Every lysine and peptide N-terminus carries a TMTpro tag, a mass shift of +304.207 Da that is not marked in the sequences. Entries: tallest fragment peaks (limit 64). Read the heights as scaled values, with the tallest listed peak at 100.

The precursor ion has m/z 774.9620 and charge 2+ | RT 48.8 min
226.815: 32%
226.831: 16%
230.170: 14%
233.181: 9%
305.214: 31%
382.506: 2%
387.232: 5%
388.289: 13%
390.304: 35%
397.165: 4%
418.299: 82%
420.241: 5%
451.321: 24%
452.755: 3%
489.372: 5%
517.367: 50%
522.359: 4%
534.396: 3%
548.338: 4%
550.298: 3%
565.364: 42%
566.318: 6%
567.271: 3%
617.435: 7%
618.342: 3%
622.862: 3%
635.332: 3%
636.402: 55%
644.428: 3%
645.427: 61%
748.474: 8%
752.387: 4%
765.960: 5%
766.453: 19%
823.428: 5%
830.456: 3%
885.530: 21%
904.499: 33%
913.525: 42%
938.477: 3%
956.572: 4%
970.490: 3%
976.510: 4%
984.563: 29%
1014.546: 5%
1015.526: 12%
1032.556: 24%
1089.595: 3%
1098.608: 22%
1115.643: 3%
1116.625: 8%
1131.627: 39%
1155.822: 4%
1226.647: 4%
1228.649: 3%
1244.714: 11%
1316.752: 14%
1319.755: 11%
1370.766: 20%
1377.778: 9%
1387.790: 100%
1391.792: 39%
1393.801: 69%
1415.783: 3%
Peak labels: 451.321 -> y1 +K, 565.364 -> y2 +N, 636.402 -> y3 +A, 387.232 -> y4++ +H, 904.499 -> y5 +M, 452.755 -> y5++, 1032.556 -> y6 +Q, 1131.627 -> y7 +V, 566.318 -> y7++, 418.299 -> b1 +I, 517.367 -> b2 +V, 645.427 -> b3 +Q, 913.525 -> b5 +MH, 984.563 -> b6 +A, 1098.608 -> b7 +N, 548.338 -> y2-NH3, 1015.526 -> y6-NH3, 390.304 -> a1, 489.372 -> a2, 617.435 -> a3, 885.530 -> a5, 956.572 -> a6, 765.960 -> p-H2O++, 766.453 -> p-NH3++, 397.165 -> int(QMH), 305.214 -> cleaved tag
Interpretation: IVQMHANK
Probability: 99%
Modifications: only the fixed ones | Calculated monoisotopic mass: 1547.9103 Da | Bonds covered: 7 of 7 | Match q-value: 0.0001

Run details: Digest: trypsin. Acquisition was done on Orbitrap Fusion Lumos.